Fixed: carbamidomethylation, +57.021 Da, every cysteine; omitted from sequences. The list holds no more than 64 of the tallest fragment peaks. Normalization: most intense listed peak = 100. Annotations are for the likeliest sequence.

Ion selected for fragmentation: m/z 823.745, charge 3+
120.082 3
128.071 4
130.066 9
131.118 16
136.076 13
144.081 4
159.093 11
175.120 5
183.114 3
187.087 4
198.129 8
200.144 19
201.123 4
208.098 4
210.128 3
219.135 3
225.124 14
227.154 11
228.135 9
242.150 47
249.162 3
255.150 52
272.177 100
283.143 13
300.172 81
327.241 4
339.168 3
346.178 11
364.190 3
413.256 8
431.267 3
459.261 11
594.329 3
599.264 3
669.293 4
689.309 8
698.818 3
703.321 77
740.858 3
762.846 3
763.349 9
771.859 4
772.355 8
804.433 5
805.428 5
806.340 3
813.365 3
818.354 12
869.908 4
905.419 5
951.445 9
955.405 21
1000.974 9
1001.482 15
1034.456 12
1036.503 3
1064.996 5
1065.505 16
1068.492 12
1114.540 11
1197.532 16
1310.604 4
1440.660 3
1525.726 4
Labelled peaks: 703.321: y6 | 242.150: b2 | 955.405: y8 | 1001.482: y17^2 isotope | 225.124: b2-NH3 | 136.076: immonium Y | 1068.492: y9 | 818.354: y7 | 1114.540: y20^2 | 1000.974: y17^2 | 228.135: internal VGA | 951.445: y16^2 | 175.120: y1 | 1064.996: y19^2 | 1310.604: y11 | 869.908: y15^2 | 1036.503: y18^2 | 813.365: y14^2
Peptide candidates: {"LQVGAVYLGEEELLHDPMGQDR": "very likely"}
PTMs: none | Chemical formula: C107H169N29O36S | Explained intensity: 35% | Bonds covered: 13 of 21 | From protein: Thioredoxin domain-containing protein 15 (TXNDC15, Q96J42) | Residues: 52-73 | Taxon: Homo sapiens | Precursor neutral mass: 2468.213 Da

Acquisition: Sample origin: Homo sapiens. Acquired with HCD fragmentation.